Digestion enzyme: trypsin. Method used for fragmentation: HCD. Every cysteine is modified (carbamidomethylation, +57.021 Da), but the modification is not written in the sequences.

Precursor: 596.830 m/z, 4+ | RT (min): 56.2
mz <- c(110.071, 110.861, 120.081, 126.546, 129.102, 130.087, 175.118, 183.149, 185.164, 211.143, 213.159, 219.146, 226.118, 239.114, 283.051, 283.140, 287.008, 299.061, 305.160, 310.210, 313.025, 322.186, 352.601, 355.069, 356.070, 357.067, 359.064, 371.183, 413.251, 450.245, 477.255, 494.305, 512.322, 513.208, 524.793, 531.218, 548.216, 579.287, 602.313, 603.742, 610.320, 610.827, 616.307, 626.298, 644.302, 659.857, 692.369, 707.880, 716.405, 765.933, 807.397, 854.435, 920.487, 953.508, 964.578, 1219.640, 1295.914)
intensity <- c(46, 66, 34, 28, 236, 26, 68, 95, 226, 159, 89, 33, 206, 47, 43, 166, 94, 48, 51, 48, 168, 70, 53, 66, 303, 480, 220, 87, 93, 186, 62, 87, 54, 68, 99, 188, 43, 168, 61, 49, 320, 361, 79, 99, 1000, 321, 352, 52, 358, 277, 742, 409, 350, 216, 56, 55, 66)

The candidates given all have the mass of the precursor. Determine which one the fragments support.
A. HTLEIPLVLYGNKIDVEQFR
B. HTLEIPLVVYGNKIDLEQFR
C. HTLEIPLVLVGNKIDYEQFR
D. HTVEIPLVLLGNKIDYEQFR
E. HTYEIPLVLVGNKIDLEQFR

The answer is HTYEIPLVLVGNKIDLEQFR, option E. b and y ions matched: 5 for A, 11 for B, 5 for C, 5 for D and 20 for E.

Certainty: 99%
Fragment ions:
imm. H 110.071
imm. F 120.081
y1+ 175.118
int IP-CO 183.149
int LV-CO 185.164
int IP 211.143
int LV 213.159
b2+ 239.114
y2-NH3+ 305.160
int PLV 310.210
y2+ 322.186
b6++ 371.183
int GNKI 413.251
y3+ 450.245
b8++ 477.255
b4-H2O+ 513.208
y8++ 524.793
b4+ 531.218
y4+ 579.287
y10++ 610.320
y10++ 13C 610.827
a5+ 616.307
b5-H2O+ 626.298
b5+ 644.302
y11++ 659.857
y5+ 692.369
y12-NH3++ 707.880
y12++ 716.405
y13++ 765.933
y6+ 807.397
b7+ 854.435
y7+ 920.487
b8+ 953.508
y10+ 1219.640